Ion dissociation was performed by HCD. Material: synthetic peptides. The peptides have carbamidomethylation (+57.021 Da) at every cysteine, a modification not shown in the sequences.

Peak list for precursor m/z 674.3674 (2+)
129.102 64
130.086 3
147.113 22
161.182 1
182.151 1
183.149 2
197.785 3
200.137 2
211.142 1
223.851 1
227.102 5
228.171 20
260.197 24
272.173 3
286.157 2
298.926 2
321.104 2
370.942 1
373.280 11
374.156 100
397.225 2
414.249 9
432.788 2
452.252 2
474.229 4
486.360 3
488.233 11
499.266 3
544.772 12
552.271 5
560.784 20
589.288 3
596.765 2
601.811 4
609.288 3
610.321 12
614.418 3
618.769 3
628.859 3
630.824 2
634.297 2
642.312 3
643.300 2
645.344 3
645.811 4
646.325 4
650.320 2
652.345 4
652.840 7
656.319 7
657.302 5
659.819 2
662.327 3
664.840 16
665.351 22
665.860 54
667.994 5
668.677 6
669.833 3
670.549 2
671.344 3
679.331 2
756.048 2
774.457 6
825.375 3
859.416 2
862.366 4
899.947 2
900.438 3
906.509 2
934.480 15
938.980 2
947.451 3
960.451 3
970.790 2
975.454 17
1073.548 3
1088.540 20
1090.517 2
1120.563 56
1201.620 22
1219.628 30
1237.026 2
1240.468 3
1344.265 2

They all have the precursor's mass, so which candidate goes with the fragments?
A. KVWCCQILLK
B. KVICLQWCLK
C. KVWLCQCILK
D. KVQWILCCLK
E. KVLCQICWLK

A, which is KVWCCQILLK.

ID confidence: 99%
Fragment annotation:
m/z 129.102: y1-H2O
m/z 1120.563: y8
m/z 665.860: p-NH3^2
m/z 1219.628: y9
m/z 260.197: y2
m/z 1201.620: b9
m/z 147.113: y1
m/z 228.171: b2
m/z 560.784: y8^2
m/z 1088.540: b8
m/z 975.454: b7
m/z 934.480: y7
m/z 610.321: y9^2
m/z 544.772: b8^2
m/z 373.280: y3
m/z 488.233: b7^2
m/z 414.249: b3
m/z 774.457: y6
m/z 552.271: y8-NH3^2
m/z 862.366: b6
m/z 601.811: y9-NH3^2
m/z 130.086: y1-NH3
m/z 614.418: y5
m/z 486.360: y4
m/z 397.225: b3-NH3
m/z 286.157: int(VW)
m/z 211.142: b2-NH3